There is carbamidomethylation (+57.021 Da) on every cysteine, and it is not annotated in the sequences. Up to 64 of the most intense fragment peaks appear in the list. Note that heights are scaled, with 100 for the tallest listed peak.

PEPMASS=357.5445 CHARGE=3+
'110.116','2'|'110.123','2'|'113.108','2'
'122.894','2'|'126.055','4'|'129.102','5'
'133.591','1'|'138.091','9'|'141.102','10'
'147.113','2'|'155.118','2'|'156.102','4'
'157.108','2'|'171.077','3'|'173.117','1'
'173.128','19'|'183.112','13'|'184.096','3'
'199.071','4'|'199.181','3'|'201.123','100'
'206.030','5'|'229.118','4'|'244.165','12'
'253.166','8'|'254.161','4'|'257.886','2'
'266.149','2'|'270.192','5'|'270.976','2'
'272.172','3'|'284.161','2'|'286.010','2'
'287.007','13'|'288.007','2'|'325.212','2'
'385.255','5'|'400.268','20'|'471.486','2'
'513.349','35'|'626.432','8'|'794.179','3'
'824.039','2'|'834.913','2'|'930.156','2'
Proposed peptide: DLESIIRPK (confidence 0.99)
Modifications: none | Calculated mass: 1069.6132 Da | Precursor mass error: -1.4 ppm | Intensity explained: 57% | Bond coverage: 6 of 8 | Source protein: tRNA-queuosine alpha-mannosyltransferase (GTDC1, Q4AE62) | Location: 151-159 | Measured neutral mass: 1069.612 Da | Residues whose order the peaks leave open: D1-L2, E3-S4
Ion assignments:
y1-18: 129.102
y1: 147.113
a2: 201.123
b2: 229.118
y2: 244.165
RP internal: 254.161
IR internal: 270.192
y3: 400.268
y4: 513.349
y5: 626.432

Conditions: The origin of the sample is Homo sapiens. The peptides result from digestion with trypsin. The technique used to fragment the peptides was HCD.